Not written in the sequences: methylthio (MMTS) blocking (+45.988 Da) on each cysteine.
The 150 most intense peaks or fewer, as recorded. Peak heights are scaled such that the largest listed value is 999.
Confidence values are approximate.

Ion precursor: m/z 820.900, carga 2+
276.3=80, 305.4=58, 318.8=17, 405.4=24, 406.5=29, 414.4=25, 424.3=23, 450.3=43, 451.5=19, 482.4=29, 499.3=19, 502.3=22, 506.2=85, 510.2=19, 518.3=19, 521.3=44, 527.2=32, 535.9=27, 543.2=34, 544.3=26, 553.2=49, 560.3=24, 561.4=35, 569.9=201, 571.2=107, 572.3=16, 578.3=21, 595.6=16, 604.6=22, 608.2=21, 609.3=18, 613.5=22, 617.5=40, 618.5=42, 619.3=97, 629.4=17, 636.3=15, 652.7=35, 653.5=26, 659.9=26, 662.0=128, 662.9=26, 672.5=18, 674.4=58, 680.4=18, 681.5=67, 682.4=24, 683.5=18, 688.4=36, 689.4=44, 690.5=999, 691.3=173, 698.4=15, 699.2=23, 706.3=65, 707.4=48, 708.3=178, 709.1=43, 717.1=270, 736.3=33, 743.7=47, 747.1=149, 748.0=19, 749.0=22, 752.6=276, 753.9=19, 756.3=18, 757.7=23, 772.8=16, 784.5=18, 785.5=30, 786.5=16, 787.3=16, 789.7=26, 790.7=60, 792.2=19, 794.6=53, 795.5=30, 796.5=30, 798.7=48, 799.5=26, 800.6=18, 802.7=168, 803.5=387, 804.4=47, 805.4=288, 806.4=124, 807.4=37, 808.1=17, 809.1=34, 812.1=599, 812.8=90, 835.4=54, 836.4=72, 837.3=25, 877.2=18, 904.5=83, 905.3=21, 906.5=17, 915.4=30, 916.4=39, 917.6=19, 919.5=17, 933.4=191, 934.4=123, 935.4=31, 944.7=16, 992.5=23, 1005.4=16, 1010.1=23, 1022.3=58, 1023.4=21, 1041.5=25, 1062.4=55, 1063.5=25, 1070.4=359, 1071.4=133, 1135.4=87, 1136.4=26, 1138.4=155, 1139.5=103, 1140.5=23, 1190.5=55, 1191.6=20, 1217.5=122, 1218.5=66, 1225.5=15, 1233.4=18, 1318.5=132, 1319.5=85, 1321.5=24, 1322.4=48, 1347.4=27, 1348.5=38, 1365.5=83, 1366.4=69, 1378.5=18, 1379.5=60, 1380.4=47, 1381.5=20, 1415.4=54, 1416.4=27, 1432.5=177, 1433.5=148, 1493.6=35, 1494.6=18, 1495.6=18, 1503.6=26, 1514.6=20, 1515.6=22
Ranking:
1. HANTFHQWLTETR | 0.99
Formula: C73H105N23O21 | Monoisotopic mass: 1639.7855 Da | Intensity explained: 42% | Cleavages seen: 10 of 12 | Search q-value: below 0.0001 | Organism: Bemisia tabaci | Precursor neutral mass: 1639.785 Da | Order not fixed by the main ion series: T10-E11, T12-R13
Peak assignments:
mz,ion
276.3,y2
506.2,y4
543.2,a5
553.2,b5-H2O
619.3,y5
708.3,b6
709.1,b6 iso1
717.1,y11++
752.6,y12++
805.4,y6
806.4,y6 iso1
812.1,precursor-H2O++
836.4,b7
837.3,b7 iso1
915.4,y7-H2O
916.4,y7-NH3
933.4,y7
934.4,y7 iso1
1022.3,b8
1023.4,b8 iso1
1070.4,y8
1071.4,y8 iso1
1135.4,b9
1136.4,b9 iso1
1217.5,y9
1318.5,y10
1319.5,y10 iso1
1347.4,b11-H2O
1348.5,b11-NH3
1365.5,b11
1366.4,b11 iso1
1432.5,y11
1433.5,y11 iso1
1503.6,y12

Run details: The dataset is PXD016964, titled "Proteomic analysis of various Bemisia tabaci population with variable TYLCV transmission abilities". The sample material stems from Bemisia tabaci. Conditions of this sample: material: whole adult insects; medium: cotton seedlings. The protease here was trypsin. Analysis was carried out on LTQ Orbitrap Velos. Expect fragment mass errors of up to 0.5 m/z.